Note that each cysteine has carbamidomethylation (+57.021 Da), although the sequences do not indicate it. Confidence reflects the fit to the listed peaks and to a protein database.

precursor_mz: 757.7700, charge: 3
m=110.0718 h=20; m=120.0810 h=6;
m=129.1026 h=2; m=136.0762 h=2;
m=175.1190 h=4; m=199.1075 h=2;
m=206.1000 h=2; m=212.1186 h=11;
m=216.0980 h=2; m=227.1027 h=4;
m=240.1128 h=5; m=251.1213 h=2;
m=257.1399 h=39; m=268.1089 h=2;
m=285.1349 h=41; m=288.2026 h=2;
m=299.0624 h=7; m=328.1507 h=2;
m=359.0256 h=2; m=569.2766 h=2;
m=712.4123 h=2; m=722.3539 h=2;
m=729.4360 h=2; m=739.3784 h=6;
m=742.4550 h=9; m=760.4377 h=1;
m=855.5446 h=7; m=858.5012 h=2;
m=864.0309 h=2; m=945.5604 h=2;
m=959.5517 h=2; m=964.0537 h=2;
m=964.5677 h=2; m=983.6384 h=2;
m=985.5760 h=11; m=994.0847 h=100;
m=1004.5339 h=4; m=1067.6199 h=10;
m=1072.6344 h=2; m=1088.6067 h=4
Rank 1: HFPYAQRQFLKLGGLQVLR (confident, 99%)
PTMs: none; Elemental formula: C107H167N31O24; Error: +3.6 ppm; Bonds covered: 9 of 18; Protein: Nucleotide exchange factor SIL1 (SIL1, Q9H173); Residues: 299-317; Residues the ladder does not order: A5-L10, G13-V17
Fragment ions:
994.0847,y17(2+)
285.1349,b2
257.1399,a2
110.0718,imm H
985.5760,y17-NH3(2+)
1067.6199,y18(2+)
742.4550,y7
855.5446,y8
120.0810,imm F
175.1190,y1
983.6384,y9
288.2026,y2
945.5604,y16(2+)
864.0309,y15(2+)
136.0762,imm Y

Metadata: The specimen is from Homo sapiens. The digesting enzyme was trypsin. Fragmentation was done with HCD.